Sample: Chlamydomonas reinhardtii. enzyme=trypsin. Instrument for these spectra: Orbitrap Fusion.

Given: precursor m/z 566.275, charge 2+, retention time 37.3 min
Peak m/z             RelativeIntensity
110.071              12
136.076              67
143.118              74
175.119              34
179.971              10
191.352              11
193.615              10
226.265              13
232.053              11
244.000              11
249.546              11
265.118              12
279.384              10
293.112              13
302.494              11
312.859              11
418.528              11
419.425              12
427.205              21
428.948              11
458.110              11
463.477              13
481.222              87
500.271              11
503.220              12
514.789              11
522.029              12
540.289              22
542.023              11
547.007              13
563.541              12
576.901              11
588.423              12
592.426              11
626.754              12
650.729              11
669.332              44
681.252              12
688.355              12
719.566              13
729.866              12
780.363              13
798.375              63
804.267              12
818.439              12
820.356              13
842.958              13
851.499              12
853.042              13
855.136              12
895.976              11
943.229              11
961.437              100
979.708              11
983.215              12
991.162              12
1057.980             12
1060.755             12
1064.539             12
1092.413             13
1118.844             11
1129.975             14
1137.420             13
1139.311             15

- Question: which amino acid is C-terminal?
  R, that is, arginine.

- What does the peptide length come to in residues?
  The peptide has 9 residues.

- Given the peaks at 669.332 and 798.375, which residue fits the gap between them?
  With a residue mass of 129.043, glutamate (E) matches the gap of 129.043.

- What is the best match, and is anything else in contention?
  #1 AVYEELHDR [99%]

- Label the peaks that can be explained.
  175.119 (y1+ +R) | 427.205 (y3+ +HD) | 540.289 (y4+ +L) | 669.332 (y5+ +E) | 798.375 (y6+ +E) | 961.437 (y7+ +Y) | 481.222 (y7++) | 780.363 (y6-H2O+) | 143.118 (a2+) | 265.118 (int(YE-CO)) | 293.112 (int(YE)) | 110.071 (immonium H) | 136.076 (immonium Y)

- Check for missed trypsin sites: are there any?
  Count: 0.

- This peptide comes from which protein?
  H(+)-transporting two-sector ATPase (CHLRE_10g461050v5, A8I164), residues 599 to 607.

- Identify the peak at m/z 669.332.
  Identity of m/z 669.332: y5+ - the last 5 residues (ELHDR), charge 1+.